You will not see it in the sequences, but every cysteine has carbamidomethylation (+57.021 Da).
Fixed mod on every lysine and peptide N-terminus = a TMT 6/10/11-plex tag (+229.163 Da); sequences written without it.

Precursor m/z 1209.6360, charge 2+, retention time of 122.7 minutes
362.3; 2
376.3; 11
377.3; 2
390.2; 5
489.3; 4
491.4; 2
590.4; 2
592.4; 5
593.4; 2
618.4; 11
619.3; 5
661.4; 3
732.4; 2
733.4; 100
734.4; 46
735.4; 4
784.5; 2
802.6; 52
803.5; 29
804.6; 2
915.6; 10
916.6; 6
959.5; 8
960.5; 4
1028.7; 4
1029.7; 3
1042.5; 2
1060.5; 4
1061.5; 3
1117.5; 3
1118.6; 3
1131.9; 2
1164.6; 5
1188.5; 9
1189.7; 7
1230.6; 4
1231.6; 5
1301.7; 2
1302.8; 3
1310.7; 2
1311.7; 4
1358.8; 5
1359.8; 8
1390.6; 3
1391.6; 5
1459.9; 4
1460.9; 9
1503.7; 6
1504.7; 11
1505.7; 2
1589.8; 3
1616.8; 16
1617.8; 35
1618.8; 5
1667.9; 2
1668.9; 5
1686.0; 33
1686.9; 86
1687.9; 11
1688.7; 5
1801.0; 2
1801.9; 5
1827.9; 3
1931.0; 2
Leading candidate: CVEDPETGLCLLPLTDK
Est. probability: 0.99
Other contenders: none close
PTMs: only the fixed ones
Molecular formula: C99[13C]8H178N22[15N]2O34S2
Calculated monoisotopic mass: 2417.2588 Da
Intensity explained: 66%
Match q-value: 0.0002
Protein match: Plectin (PLEC, Q15149)
Position in protein: 3008-3024
Protein's organism: Homo sapiens
Observed mass: 2417.257 Da
Explained peaks: 376.3 y1 | 491.4 y2 | 592.4 y3 | 802.6 y5 | 915.6 y6 | 1028.7 y7 | 1188.5 y8 | 1301.7 y9 | 1358.8 y10 | 1459.9 y11 | 1686.0 y13 | 1801.0 y14 | 390.2 b1 | 489.3 b2 | 618.4 b3 | 733.4 b4 | 959.5 b6 | 1060.5 b7 | 1117.5 b8 | 1230.6 b9 | 1390.6 b10 | 1503.7 b11 | 1616.8 b12 | 784.5 y5-H2O | 1667.9 y13-H2O | 1668.9 y13-NH3 | 1042.5 b7-H2O | 362.3 a1 | 590.4 a3 | 377.3 y1 iso1 | 593.4 y3 iso1 | 619.3 b3 iso1 | 734.4 b4 iso1 | 803.5 y5 iso1 | 916.6 y6 iso1 | 960.5 b6 iso1 | 1029.7 y7 iso1 | 1118.6 b8 iso1 | 1189.7 y8 iso1

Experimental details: This sample is of Homo sapiens origin. Conditions of this sample: fraction: 2. Proteolytic enzyme: trypsin. The spectra come from Orbitrap Fusion Lumos, and fragmentation was by CID. Fragment masses are of low resolution, good to about 0.5 m/z.